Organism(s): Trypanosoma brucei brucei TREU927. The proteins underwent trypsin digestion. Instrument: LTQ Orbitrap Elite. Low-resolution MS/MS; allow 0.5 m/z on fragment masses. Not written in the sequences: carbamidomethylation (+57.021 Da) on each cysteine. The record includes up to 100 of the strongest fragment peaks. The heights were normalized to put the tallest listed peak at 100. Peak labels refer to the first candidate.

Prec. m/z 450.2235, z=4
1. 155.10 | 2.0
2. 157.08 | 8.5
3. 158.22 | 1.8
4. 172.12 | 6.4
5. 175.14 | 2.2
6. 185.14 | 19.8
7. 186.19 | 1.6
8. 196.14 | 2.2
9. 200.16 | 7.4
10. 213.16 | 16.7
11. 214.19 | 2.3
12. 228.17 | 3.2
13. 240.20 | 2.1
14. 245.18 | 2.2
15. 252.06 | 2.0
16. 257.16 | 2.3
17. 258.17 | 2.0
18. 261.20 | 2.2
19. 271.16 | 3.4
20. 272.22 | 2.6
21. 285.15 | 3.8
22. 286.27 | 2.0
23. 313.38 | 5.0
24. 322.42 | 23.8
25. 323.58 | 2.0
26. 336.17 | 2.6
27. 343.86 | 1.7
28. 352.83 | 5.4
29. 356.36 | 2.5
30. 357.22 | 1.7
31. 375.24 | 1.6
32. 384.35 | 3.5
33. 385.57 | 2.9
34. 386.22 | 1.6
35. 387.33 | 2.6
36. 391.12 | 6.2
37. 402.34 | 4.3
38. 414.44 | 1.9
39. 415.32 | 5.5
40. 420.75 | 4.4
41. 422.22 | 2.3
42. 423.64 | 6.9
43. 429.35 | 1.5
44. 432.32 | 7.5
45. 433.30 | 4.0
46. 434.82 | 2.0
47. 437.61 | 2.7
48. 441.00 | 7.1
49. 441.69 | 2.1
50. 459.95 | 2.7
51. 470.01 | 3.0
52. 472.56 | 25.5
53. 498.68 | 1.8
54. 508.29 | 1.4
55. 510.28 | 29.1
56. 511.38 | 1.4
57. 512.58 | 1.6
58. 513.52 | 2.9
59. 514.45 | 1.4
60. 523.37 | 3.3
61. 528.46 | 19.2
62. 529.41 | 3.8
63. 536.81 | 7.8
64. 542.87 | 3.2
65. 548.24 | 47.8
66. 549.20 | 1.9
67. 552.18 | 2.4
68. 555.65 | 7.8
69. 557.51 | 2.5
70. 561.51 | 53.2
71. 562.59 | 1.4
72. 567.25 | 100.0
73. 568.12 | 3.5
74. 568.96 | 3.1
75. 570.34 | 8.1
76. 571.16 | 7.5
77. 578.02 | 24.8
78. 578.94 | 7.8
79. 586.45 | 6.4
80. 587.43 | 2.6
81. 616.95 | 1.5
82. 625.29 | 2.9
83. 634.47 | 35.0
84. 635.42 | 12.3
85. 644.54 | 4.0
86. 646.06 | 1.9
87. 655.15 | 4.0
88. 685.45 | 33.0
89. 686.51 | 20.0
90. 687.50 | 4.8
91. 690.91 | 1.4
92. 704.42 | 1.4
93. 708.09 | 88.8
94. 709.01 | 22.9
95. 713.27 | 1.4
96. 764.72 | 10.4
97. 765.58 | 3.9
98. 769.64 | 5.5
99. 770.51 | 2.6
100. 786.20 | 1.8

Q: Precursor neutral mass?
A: Result 1796.865 Da; calc: (m/z − 1.00728) × 4.

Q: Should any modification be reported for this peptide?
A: No modifications to list.

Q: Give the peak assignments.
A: {"322.42": "y5 2+", "578.02": "y9 2+", "634.47": "y10 2+ +I", "708.09": "y11 2+ +F", "472.56": "y11 3+", "764.72": "y12 2+ +I", "548.24": "y13 3+ +N", "567.25": "y14 3+ +G", "157.08": "b2 +VG", "271.16": "b3 +N", "384.35": "b4 +I", "510.28": "y4-H2O or y12 3+", "528.46": "y8 2+ or y4"}

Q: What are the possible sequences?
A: VGNIFIVHCDDHPFK
Confidence: very high, 99%

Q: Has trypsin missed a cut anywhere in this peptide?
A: No missed cleavages.